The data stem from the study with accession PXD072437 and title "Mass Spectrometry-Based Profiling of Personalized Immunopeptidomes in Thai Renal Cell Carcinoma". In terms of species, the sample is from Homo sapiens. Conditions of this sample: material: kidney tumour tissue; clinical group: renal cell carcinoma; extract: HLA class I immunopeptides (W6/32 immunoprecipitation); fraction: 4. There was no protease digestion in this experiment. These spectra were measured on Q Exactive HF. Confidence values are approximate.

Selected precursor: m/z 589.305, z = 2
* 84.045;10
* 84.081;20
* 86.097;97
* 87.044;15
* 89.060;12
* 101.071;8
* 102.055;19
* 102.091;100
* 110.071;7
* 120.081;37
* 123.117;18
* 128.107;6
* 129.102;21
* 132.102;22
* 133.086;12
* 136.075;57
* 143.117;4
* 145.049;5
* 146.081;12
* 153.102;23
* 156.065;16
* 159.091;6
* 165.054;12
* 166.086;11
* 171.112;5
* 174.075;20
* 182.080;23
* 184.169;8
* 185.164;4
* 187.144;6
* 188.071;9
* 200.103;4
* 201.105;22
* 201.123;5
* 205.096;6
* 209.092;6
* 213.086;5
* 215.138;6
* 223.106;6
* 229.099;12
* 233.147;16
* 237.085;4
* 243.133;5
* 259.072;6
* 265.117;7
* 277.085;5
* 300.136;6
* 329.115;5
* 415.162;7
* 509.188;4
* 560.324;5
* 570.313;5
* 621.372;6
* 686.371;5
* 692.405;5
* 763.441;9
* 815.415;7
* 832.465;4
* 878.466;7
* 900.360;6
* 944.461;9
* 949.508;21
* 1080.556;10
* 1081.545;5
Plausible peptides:
- PMADAAGIIRY	0.99
Modifications: none | Chemical formula: C52H84N14O15S | Intensity explained: 34% | Bonds covered: 7 of 10 | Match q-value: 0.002 | From protein: Integrin alpha-X (ITGAX, P20702) | Residues the ladder does not order: G7-R10
Peak identities: immonium L/I 86.10; immonium Y 136.08; y1 182.08; a2 201.11; y9 949.51; b2 229.10; y10 1080.56; y7 763.44; b4 415.16; y8 878.47; b3 300.14; y5 621.37; y6 692.41; y10 iso1 1081.55; int. AAG 200.10